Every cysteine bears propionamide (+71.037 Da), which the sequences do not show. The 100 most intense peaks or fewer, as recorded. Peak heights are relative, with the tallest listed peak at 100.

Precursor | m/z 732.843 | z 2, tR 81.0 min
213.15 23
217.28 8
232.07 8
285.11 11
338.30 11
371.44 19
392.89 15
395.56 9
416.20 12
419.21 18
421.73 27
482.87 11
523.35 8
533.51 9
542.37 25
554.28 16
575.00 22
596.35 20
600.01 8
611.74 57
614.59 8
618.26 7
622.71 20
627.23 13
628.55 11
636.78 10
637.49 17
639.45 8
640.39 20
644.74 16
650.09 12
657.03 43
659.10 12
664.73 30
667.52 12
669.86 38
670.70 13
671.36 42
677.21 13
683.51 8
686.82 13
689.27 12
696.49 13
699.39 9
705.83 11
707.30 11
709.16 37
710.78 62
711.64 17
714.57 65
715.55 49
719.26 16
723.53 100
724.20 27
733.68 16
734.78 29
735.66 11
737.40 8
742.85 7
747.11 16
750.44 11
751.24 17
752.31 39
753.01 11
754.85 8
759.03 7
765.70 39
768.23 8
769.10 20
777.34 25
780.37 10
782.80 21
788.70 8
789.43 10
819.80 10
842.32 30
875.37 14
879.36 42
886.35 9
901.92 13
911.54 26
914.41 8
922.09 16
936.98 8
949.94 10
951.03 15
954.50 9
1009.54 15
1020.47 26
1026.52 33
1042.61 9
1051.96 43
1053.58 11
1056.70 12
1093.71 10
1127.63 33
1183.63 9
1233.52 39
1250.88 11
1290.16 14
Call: SSYTDQLQFYGR
Confidence: 0.98
Runners-up: none
Elemental formula: C65H93N17O22
Share of listed intensity explained: 17%
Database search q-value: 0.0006
Order taken from the database: S1-Y3, Q6-Q8, F9-Y10, G11-R12
Peaks accounted for:
232.07  y2 +GR
542.37  y4 +FY
911.54  y7 +QLQ
1026.52  y8 +D
1127.63  y9 +T
338.30  b3 +SSY
554.28  b5 +TD
1233.52  b10
1009.54  y8-NH3
777.34  b7-H2O
723.53  prec-H2O++

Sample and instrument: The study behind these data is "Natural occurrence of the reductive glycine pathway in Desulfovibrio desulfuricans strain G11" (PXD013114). Derived from Desulfovibrio falkowii. Cell pellets sonicated; 10 µg protein on C18 Empore stage-tip, DTT reduction, alkylation, on-tip trypsin digestion; nanoLC (Magic C18AQ) with LTQ-Orbitrap XL, label-free. Experimental condition: strain: G11 (DSM 7057); material: cells; medium: heterotrophic (acetate/H2/CO2/sulphate); time: late exponential phase. Peptides were produced with trypsin as the protease. The spectra were recorded with CID fragmentation. Low-resolution MS/MS; allow 0.5 m/z on fragment masses.